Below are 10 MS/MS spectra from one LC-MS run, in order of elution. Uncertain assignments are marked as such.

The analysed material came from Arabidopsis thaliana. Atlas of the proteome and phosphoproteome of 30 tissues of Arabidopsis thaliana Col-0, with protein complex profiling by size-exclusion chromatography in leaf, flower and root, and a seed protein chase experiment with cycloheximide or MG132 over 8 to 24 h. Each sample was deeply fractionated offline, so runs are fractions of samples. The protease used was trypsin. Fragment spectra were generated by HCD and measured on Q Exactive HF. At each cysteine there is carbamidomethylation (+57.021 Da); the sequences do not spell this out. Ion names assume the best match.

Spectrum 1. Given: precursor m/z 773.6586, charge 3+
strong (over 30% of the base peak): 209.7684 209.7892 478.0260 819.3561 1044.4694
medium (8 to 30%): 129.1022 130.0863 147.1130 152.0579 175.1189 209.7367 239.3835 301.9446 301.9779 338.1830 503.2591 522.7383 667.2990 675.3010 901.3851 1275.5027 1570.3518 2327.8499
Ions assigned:
175.1189,y1
503.2591,y5
675.3010,y7
819.3561,y9
1044.4694,y11
522.7383,y11 2+
338.1830,b3
667.2990,b6
901.3851,b8
1275.5027,b11
Best hit: LHSDDVSM[+15.9949]VDCPQGSGDAAGER [0.90]
Precursor neutral mass: 2317.954 Da

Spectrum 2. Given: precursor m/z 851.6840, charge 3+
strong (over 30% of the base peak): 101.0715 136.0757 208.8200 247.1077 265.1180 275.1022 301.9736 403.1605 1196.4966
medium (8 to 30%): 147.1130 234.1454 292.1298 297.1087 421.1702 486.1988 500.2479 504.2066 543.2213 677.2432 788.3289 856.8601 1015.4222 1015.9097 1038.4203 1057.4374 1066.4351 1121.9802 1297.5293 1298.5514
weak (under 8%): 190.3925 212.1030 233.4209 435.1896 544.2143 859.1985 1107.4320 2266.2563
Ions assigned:
147.1130,y1
234.1454,y2
500.2479,y4
788.3289,y6
1038.4203,y8
1196.4966,y10
1297.5293,y11
856.8601,y15 2+
1015.4222,y18 2+
421.1702,b3
1057.4374,y19-NH3 2+
275.1022,b2-H2O
403.1605,b3-H2O
504.2066,b4-H2O
265.1180,a2
292.1298,int(YQ)
101.0715,Imm-Q
136.0757,Imm-Y
Best hit: EYQTGMEEQSATGTSYCQHESK at M+2 [0.80]; EYQTGMEEQ[+0.9840]SATGTSYCQHESK at M+1 [0.05]
Deamidation and a 13C precursor both add about 1 Da.
Precursor neutral mass: 2552.030 Da (M+2 peak)

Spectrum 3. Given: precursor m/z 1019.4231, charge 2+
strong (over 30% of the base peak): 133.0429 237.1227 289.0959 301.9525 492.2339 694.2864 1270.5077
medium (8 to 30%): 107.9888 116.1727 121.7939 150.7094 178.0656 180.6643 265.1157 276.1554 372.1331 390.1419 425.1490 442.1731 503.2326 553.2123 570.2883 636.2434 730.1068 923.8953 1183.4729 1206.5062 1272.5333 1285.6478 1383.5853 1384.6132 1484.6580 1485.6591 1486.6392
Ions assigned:
276.1554,y2
492.2339,y4
694.2864,y6
1183.4729,y10
1270.5077,y11
1383.5853,y12
1484.6580,y13
265.1157,b2
425.1490,b3
553.2123,b4
1206.5062,y11-CH4SO
636.2434,b5-H2O
237.1227,a2
289.0959,int(CQ)
372.1331,int(CQT-H2O)
390.1419,int(CQT)
133.0429,Imm-C(cam)
1485.6591,y13 isotope
Best hit: TYCQTLSDM[+15.9949]NLSDSEEK at M+1 [0.99]
Precursor neutral mass: 2036.832 Da (M+1 peak)

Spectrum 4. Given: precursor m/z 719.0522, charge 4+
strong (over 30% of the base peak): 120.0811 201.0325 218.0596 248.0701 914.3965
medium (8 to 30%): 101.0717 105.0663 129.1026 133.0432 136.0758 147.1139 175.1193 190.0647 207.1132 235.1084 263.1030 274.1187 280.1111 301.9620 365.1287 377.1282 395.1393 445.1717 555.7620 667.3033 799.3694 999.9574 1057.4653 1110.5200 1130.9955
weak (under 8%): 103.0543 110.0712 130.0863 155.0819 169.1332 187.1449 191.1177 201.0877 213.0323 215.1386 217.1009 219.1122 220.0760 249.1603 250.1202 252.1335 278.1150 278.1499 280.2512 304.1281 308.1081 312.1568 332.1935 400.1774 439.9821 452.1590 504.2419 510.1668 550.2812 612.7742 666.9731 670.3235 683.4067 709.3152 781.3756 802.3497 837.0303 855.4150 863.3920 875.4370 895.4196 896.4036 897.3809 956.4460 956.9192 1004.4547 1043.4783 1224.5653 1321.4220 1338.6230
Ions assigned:
147.1139,y1
332.1935,y3
670.3235,y6
799.3694,y7
914.3965,y8
1110.5200,y10
555.7620,y10 2+
1224.5653,y11
855.4150,y15 2+
956.4460,y17 2+
999.9574,y18 2+
666.9731,y18 3+
1057.4653,y19 2+
1130.9955,y20 2+
218.0596,b2
365.1287,b3
452.1590,b4
129.1026,y1-H2O
130.0863,y1-NH3
897.3809,y8-NH3
190.0647,a2
207.1132,int(FS-CO)
220.0760,int(SC-CO)
235.1084,int(FS)
248.0701,int(SC)
263.1030,int(FD)
280.1111,int(CF-CO)
308.1081,int(CF)
312.1568,int(PVD)
377.1282,int(CFS-H2O)
395.1393,int(CFS)
510.1668,int(SCFD)
101.0717,Imm-Q
110.0712,Imm-H
120.0811,Imm-F
133.0432,Imm-C(cam)
667.3033,y18 3+ isotope
Best hit: GCFSCFDSSDDEKLNPVDESNHGQK at M+1 [0.99]
Precursor neutral mass: 2872.180 Da (M+1 peak)

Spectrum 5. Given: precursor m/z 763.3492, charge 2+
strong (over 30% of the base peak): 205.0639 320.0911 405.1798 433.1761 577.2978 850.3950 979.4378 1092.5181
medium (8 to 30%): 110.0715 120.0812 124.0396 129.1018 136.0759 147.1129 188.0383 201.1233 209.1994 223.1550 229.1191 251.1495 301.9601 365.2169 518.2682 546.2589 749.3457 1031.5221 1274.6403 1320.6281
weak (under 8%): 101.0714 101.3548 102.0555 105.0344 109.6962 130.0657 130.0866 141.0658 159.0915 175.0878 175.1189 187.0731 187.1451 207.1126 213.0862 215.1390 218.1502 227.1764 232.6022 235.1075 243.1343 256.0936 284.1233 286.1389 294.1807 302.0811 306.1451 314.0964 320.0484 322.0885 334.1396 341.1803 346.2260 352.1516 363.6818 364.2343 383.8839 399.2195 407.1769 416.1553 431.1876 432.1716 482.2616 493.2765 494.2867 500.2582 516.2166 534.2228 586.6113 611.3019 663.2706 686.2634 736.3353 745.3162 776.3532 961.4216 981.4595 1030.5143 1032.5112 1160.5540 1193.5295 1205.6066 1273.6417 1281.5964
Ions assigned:
147.1129,y1
294.1807,y2
365.2169,y3
577.2978,y5
749.3457,y7
850.3950,y8
979.4378,y9
1092.5181,y10
1205.6066,y11
1320.6281,y12
205.0639,b2
320.0911,b3
433.1761,b4
546.2589,b5
776.3532,b7
129.1018,y1-H2O
130.0866,y1-NH3
961.4216,y9-H2O
141.0658,b2-CH4SO
256.0936,b3-CH4SO
302.0811,b3-H2O
482.2616,b5-CH4SO
611.3019,b6-CH4SO
405.1798,a4
187.0731,int(DA)
201.1233,int(DI-CO)
213.0862,int(DP)
215.1390,int(IE-CO)
227.1764,int(II)
229.1191,int(DI)
243.1343,int(IE)
284.1233,int(PDA)
334.1396,int(DAF)
102.0555,Imm-E
120.0812,Imm-F
Best hit: GM[+15.9949]DIIETGDPDAFK at M+1 [0.99]
Precursor neutral mass: 1524.684 Da (M+1 peak)

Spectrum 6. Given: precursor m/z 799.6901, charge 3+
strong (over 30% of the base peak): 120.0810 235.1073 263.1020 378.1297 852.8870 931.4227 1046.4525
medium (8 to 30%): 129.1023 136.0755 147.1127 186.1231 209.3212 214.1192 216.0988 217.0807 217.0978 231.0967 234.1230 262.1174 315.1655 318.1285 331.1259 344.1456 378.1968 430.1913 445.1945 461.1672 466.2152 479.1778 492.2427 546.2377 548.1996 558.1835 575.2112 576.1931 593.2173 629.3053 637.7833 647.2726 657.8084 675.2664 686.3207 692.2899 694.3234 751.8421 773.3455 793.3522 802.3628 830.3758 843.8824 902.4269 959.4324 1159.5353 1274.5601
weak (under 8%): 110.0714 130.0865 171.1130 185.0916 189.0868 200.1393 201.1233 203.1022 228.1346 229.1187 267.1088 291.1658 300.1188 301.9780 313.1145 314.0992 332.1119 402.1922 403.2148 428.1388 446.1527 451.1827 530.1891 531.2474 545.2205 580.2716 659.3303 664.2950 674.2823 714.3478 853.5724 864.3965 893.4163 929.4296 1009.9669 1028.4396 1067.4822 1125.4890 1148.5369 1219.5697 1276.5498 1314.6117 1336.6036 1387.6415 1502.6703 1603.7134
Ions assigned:
147.1127,y1
291.1658,y3
378.1968,y4
492.2427,y5
629.3053,y6
686.3207,y7
773.3455,y8
830.3758,y9
931.4227,y10
466.2152,y10 2+
1046.4525,y11
1159.5353,y12
580.2716,y12 2+
1274.5601,y13
637.7833,y13 2+
1387.6415,y14
694.3234,y14 2+
1502.6703,y15
751.8421,y15 2+
1603.7134,y16
802.3628,y16 2+
852.8870,y17 2+
902.4269,y18 2+
959.4324,y19 2+
1009.9669,y20 2+
1067.4822,y21 2+
263.1020,b2
378.1297,b3
479.1778,b4
593.2173,b5
692.2899,b6
1125.4890,b22 2+
129.1023,y1-H2O
130.0865,y1-NH3
1028.4396,y11-H2O
843.8824,y17-H2O 2+
893.4163,y18-H2O 2+
461.1672,b4-H2O
575.2112,b5-H2O
576.1931,b5-NH3
674.2823,b6-H2O
675.2664,b6-NH3
235.1073,a2
451.1827,a4
664.2950,a6
793.3522,precursor-H2O 3+
185.0916,int(TT-H2O)
186.1231,int(NV-CO)
189.0868,int(DT-CO)
201.1233,int(VT)
203.1022,int(TT)
214.1192,int(NV)
216.0988,int(TN)
217.0807,int(DT)
229.1187,int(DL)
300.1188,int(TTD-H2O)
313.1145,int(DTN-H2O)
315.1655,int(TNV)
318.1285,int(TTD)
331.1259,int(DTN)
344.1456,int(DLD)
430.1913,int(DTNV)
445.1945,int(TDLD)
446.1527,int(DDTN)
110.0714,Imm-H
120.0810,Imm-F
Best hit: FDDTNVTTDLDLDTGSGHNSGSK at M+1 [0.99]
Precursor neutral mass: 2396.048 Da (M+1 peak)

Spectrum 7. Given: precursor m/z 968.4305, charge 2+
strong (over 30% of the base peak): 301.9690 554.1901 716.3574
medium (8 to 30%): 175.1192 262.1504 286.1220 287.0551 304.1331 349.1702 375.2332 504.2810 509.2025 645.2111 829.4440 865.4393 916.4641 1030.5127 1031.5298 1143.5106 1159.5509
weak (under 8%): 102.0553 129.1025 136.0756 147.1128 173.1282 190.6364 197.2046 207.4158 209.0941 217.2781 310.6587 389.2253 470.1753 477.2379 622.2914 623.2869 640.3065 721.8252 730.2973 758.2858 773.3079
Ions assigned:
175.1192,y1
375.2332,y3
504.2810,y4
716.3574,y6
829.4440,y7
916.4641,y8
1030.5127,y9
1159.5509,y10
209.0941,b2-H2O
645.2111,b5-H2O
758.2858,b6-H2O
102.0553,a1
Best hit: EPECM[+15.9949]IENSLPDESLR at M+1 [0.99]
Protein: AMSH-like ubiquitin thioesterase 1 (AMSH1, Q8VYB5) | Precursor neutral mass: 1934.846 Da (M+1 peak)

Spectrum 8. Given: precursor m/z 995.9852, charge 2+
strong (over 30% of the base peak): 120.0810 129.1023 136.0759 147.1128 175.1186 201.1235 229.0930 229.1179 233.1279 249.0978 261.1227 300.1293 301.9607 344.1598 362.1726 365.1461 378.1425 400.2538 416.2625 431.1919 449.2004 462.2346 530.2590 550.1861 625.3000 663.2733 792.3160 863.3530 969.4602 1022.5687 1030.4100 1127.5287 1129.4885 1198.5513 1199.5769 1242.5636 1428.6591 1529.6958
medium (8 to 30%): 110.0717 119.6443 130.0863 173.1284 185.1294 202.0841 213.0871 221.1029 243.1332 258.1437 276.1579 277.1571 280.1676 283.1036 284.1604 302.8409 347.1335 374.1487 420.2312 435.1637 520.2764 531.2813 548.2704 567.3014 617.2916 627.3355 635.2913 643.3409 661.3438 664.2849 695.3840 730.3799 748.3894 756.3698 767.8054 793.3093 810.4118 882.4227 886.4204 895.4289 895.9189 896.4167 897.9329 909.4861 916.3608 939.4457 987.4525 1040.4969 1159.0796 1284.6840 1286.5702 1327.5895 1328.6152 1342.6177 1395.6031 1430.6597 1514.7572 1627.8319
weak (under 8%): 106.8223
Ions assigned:
147.1128,y1
276.1579,y2
462.2346,y3
625.3000,y4
916.3608,y6
1030.4100,y7
1129.4885,y8
1242.5636,y9
1428.6591,y11
1529.6958,y12
895.4289,y14 2+
201.1235,b2
748.3894,b7
129.1023,y1-H2O
130.0863,y1-NH3
258.1437,y2-H2O
756.3698,y12-H2O 2+
886.4204,y14-H2O 2+
280.1676,b3-H2O
730.3799,b7-H2O
173.1284,a2
344.1598,int(PYT-H2O)
362.1726,int(PYT)
374.1487,int(VNC)
449.2004,int(SPYT)
548.2704,int(PYTSV)
136.0759,Imm-Y
Best hit: ISPYTSVLVNCMYWEK at M+1 [0.99]
Precursor neutral mass: 1989.956 Da (M+1 peak)

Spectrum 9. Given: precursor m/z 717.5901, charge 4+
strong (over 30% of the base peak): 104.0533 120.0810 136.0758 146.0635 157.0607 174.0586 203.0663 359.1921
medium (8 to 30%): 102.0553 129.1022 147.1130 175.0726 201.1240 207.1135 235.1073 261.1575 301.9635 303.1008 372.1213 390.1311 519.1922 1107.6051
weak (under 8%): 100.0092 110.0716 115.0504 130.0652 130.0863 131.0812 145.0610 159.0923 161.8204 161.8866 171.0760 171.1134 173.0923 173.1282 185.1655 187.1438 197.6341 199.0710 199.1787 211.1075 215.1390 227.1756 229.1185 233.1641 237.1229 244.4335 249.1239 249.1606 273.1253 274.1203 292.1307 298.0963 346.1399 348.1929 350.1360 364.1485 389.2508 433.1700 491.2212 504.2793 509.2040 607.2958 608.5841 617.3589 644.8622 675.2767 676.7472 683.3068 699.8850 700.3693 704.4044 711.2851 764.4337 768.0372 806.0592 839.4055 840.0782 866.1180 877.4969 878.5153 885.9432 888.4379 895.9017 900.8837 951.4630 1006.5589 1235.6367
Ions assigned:
147.1130,y1
261.1575,y2
131.0812,y2 2+
389.2508,y3
504.2793,y4
617.3589,y5
764.4337,y6
877.4969,y7
1006.5589,y8
1107.6051,y9
885.9432,y15 2+
768.0372,y19 3+
839.4055,y21 3+
888.4379,y22 3+
203.0663,b2
350.1360,b3
129.1022,y1-H2O
130.0863,y1-NH3
433.1700,b4-H2O
175.0726,a2
292.1307,int(YAG)
346.1399,int(DFT-H2O)
364.1485,int(DFT)
102.0553,Imm-E
110.0716,Imm-H
120.0810,Imm-F
136.0758,Imm-Y
Best hit: SDFTICHYAGDVTYQTELFLDKNK at M+2 [0.95]
Precursor neutral mass: 2866.331 Da (M+2 peak)

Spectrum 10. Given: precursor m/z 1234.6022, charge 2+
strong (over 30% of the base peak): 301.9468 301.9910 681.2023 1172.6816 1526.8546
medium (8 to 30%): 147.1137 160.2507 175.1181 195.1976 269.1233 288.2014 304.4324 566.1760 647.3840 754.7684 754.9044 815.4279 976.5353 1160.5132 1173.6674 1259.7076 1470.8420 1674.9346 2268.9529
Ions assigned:
175.1181,y1
288.2014,y2
647.3840,y5
976.5353,y8
1172.6816,y10
1259.7076,y11
1526.8546,y14
566.1760,b5
681.2023,b6
Best hit: M[+15.9949]SEDSDIFGPISPVLSEPYVLR at M+1 [0.90]
Precursor neutral mass: 2467.190 Da (M+1 peak)